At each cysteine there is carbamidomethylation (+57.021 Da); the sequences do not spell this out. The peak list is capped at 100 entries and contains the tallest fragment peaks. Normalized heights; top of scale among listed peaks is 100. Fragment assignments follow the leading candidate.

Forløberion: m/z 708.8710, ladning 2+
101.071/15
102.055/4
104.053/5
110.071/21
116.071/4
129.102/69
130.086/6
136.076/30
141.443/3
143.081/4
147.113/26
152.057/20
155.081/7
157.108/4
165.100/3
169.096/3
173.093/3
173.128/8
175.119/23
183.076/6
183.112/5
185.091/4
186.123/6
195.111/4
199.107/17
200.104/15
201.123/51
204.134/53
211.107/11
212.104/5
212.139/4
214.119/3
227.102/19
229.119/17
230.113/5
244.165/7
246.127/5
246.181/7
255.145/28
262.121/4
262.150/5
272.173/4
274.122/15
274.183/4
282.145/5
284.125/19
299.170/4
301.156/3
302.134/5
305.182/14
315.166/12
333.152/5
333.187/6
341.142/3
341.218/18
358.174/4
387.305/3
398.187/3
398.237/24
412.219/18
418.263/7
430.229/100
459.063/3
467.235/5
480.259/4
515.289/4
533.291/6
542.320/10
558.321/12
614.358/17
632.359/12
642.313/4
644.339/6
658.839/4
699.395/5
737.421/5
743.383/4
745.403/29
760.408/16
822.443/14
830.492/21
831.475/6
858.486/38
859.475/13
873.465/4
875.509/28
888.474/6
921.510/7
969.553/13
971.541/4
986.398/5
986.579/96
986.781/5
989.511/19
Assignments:
ion	m/z
y1 +K	147.11
y3 +SA	305.18
y4 +L	418.26
y5 +D	533.29
y6 +V	632.36
y7 +Q	760.41
y8 +Q	888.47
y9 +T	989.51
y12++ +VAQ	644.34
b2 +EV	229.12
y1-H2O	129.10
y1-NH3	130.09
y5-H2O	515.29
y6-H2O	614.36
y7-NH3	743.38
b2-H2O	211.11
b3-H2O	282.15
a1	102.06
a2	201.12
immonium Q	101.07
Top candidate: EVAQTQQVDLSAK
Confidence: 99%
Next best: n/a
PTMs: none
Calculated monoisotopic mass: 1415.7256 Da
Intensity explained: 26%
Bonds covered: 10 of 12
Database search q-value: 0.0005
Precursor neutral mass: 1415.727 Da
Stretches of unproven order: A3-Q4, S11-A12

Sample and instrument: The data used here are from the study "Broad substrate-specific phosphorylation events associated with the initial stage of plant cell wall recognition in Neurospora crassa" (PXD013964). The biological material was derived from Neurospora crassa. Conditions of this sample: strain: FGSC 2489; genotype: wild type; medium: Vogel's salts, pre-grown on 2% sucrose; treatment: glucomannodextrins; dose: 2 mM; time: 2 minute. Digested with trypsin. Analysis was carried out on Q Exactive.